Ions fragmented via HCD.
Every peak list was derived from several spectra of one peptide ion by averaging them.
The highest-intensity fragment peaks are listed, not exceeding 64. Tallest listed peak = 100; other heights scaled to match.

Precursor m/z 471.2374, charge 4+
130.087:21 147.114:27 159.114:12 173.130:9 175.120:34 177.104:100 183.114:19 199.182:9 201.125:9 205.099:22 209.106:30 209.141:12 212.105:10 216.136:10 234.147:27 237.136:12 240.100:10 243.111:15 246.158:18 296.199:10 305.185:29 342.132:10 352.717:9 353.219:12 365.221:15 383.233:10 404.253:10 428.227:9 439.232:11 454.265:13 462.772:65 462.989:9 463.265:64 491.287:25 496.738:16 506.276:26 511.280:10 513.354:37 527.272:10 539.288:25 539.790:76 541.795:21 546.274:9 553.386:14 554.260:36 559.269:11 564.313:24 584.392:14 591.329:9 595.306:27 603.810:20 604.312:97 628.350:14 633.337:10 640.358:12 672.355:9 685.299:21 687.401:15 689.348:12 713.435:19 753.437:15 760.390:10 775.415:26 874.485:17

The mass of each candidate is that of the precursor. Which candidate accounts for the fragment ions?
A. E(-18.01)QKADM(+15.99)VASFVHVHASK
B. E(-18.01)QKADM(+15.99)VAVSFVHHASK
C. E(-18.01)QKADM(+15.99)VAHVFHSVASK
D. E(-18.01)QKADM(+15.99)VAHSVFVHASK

C, that is, E(-18.01)QKADM(+15.99)VAHVFHSVASK.

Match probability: 0.99
Assignments:
| m/z | ion |
|---|---|
| 147.114 | y1 |
| 234.147 | y2 |
| 305.185 | y3 |
| 404.253 | y4 |
| 491.287 | y5 |
| 628.350 | y6 |
| 775.415 | y7 |
| 874.485 | y8 |
| 506.276 | y9^2 |
| 541.795 | y10^2 |
| 591.329 | y11^2 |
| 240.100 | b2 |
| 439.232 | b4 |
| 554.260 | b5 |
| 130.087 | y1-NH3 |
| 216.136 | y2-H2O |
| 212.105 | a2 |